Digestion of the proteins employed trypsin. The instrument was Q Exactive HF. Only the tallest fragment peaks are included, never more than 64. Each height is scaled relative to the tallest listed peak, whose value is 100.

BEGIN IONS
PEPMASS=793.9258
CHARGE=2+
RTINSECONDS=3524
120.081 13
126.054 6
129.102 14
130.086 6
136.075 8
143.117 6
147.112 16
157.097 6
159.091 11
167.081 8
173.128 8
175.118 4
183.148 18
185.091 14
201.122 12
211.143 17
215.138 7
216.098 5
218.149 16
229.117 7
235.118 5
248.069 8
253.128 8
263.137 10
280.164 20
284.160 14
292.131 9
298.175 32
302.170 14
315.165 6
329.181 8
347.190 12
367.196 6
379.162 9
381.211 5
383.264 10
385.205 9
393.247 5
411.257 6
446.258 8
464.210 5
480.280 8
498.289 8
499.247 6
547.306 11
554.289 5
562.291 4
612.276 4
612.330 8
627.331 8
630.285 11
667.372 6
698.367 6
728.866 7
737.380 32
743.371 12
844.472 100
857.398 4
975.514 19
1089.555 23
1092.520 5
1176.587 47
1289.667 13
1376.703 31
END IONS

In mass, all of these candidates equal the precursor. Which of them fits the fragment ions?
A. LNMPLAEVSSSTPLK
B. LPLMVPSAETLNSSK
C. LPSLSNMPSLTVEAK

Candidate C. Number of matched b and y ions: 2 for A, 4 for B and 18 for C.

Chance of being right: 99%
Peak assignments: 129.102 -> y1-H2O; 130.086 -> y1-NH3; 147.112 -> y1; 157.097 -> internal PS-CO; 167.081 -> internal PS-H2O; 183.148 -> a2; 185.091 -> internal PS; 201.122 -> y2-NH3; 211.143 -> b2; 215.138 -> internal LT; 218.149 -> y2; 229.117 -> internal VE; 280.164 -> b3-H2O; 284.160 -> internal SLT-H2O; 298.175 -> b3; 302.170 -> internal SLT; 315.165 -> internal LSN; 329.181 -> y3-H2O; 347.190 -> y3; 383.264 -> a4; 385.205 -> internal PSLS; 393.247 -> b4-H2O; 411.257 -> b4; 446.258 -> y4; 480.280 -> b5-H2O; 498.289 -> b5; 499.247 -> internal PSLSN; 547.306 -> y5; 612.330 -> b6; 627.331 -> internal PSLTVE; 630.285 -> internal PSLSNM; 728.866 -> y14-NH3 2+; 737.380 -> y14 2+; 743.371 -> b7; 844.472 -> y8; 975.514 -> y9; 1089.555 -> y10; 1176.587 -> y11; 1289.667 -> y12; 1376.703 -> y13